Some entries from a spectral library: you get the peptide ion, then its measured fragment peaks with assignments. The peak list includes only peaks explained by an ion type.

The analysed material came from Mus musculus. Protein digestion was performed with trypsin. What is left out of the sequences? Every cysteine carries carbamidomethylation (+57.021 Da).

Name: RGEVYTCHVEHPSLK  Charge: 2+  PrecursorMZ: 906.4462
110.071	24	H immonium
235.118	12	int HP
260.196	10	y_2
347.226	15	y_3
426.267	17	y_4-18
444.280	100	y_4
502.220	9	b_8^2
563.329	10	y_5-18
581.336	17	y_5
616.278	14	b_10^2
684.810	38	b_11^2
767.842	17	b_13-18^2
768.349	19	b_13-17^2
776.851	9	b_13^2
819.389	13	y_14-18^2
819.897	24	y_14-17^2
824.383	18	b_14-18^2
833.406	8	b_14^2
897.432	20	parent-18^2
897.930	38	parent-17^2
1003.449	9	b_8
1074.509	11	a_9
1102.503	19	b_9
1203.551	8	a_10
1231.544	62	b_10
1340.621	14	a_11
1368.612	67	b_11
Assignment confidence: very high, 99%

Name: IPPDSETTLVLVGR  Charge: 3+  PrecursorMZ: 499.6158
175.119	42	y_1
183.149	16	a_2
185.165	22	int LV-28
211.144	17	b_2
213.160	16	int LV
232.140	18	y_2
331.208	56	y_3
444.293	100	y_4
526.214	13	int PPDSE
543.361	80	y_5
656.447	20	y_6
823.383	31	b_8-18
841.390	25	b_8
954.477	16	b_9
Assignment confidence: very high, 99%